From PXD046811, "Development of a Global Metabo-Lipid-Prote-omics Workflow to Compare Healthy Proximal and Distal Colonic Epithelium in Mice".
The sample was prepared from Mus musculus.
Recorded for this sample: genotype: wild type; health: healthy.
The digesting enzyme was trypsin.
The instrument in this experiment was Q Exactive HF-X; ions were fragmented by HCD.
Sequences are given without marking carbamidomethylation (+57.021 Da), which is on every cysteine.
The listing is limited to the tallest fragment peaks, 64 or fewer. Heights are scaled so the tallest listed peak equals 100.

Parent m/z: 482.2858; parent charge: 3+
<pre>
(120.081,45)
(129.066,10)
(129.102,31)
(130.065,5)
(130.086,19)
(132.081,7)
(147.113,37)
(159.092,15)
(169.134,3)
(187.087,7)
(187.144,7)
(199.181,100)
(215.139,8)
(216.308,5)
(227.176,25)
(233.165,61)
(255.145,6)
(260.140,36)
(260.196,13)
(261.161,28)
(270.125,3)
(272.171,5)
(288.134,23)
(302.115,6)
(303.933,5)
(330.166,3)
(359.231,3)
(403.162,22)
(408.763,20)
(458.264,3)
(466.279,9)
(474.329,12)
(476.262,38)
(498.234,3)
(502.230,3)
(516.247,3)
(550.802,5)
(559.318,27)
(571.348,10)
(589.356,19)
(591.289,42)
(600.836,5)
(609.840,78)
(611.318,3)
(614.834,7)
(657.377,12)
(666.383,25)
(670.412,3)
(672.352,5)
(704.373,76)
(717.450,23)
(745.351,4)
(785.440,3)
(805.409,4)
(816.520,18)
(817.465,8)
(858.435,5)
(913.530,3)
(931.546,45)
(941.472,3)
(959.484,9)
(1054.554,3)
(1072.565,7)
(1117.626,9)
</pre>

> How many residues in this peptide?
Length: 12 residues.

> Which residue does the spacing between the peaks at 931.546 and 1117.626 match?
Taking the difference yields 186.080, in agreement with tryptophan (W), residue mass 186.079.

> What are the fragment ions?
147.113 y1 +K | 260.196 y2 +I | 187.144 y3++ +L | 474.329 y4 +T | 589.356 y5 +D | 717.450 y6 +K | 359.231 y6++ | 816.520 y7 +V | 408.763 y7++ | 931.546 y8 +D | 466.279 y8++ | 1117.626 y9 +W | 559.318 y9++ | 609.840 y10++ +T | 666.383 y11++ +L | 227.176 b2 +LL | 1072.565 b9 | 129.102 y1-H2O | 130.086 y1-NH3 | 571.348 y5-H2O | 913.530 y8-H2O | 550.802 y9-NH3++ | 600.836 y10-H2O++ | 657.377 y11-H2O++ | 611.318 b5-H2O | 1054.554 b9-H2O | 199.181 a2 | 215.139 internal LT | 260.140 internal TW-CO | 270.125 internal TW-H2O | 288.134 internal TW | 302.115 internal WD | 330.166 internal DTL | 403.162 internal TWD | 458.264 internal KDTL | 502.230 internal TWDV | 516.247 internal LTWD | 159.092 W immonium

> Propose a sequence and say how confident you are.
LLTWDVKDTLIK
Posterior probability: 99%
Other contenders: none found

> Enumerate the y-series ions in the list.
y1, y2, y3, y4, y5, y6, y7, y8, y9, y10 and y11.